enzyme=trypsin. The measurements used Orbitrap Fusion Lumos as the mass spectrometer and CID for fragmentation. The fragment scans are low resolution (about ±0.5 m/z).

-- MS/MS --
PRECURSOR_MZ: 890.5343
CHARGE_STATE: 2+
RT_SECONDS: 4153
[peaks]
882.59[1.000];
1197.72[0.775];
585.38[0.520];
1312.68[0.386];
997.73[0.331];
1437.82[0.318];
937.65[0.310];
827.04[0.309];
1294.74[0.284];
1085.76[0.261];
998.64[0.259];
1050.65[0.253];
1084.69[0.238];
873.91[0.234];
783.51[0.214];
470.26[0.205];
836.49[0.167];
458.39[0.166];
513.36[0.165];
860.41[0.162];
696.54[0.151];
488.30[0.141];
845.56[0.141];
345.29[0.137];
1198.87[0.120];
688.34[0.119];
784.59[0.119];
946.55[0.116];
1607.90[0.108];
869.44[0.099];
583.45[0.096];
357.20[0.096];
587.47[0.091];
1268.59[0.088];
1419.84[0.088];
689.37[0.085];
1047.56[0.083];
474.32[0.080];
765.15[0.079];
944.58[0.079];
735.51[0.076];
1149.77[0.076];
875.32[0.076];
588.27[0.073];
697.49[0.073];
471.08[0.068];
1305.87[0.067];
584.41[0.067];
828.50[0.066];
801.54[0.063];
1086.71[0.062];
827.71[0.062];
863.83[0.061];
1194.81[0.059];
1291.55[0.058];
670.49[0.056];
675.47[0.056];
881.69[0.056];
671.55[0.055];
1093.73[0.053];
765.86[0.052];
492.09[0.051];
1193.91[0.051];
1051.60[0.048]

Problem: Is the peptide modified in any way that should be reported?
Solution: No, none.

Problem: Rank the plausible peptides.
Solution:
* LIALTALSPVITEPSVR [0.99]

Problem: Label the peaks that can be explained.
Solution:
| m/z | ion |
|---|---|
| 458.39 | y4 |
| 587.47 | y5 |
| 688.34 | y6 |
| 801.54 | y7 |
| 997.73 | y9 |
| 1084.69 | y10 |
| 1197.72 | y11 |
| 583.45 | b6 |
| 696.54 | b7 |
| 1193.91 | b12 |
| 1419.84 | b14 |
| 670.49 | y6-H2O |
| 1305.87 | b13-NH3 |
| 783.51 | b8 or y7-H2O |
| 881.69 | precursor-H2O²⁺ |
| 697.49 | b7 13C |
| 998.64 | y9 13C |
| 1198.87 | y11 13C |

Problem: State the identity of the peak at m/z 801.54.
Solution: m/z: 801.54 | Ion: y7 | Description: the last 7 residues (ITEPSVR), charge 1+

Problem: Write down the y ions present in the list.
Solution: y4, y5, y6, y7, y9, y10 and y11.

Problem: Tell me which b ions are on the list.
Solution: b6, b7, b12 and b14.

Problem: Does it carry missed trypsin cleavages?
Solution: The peptide contains none.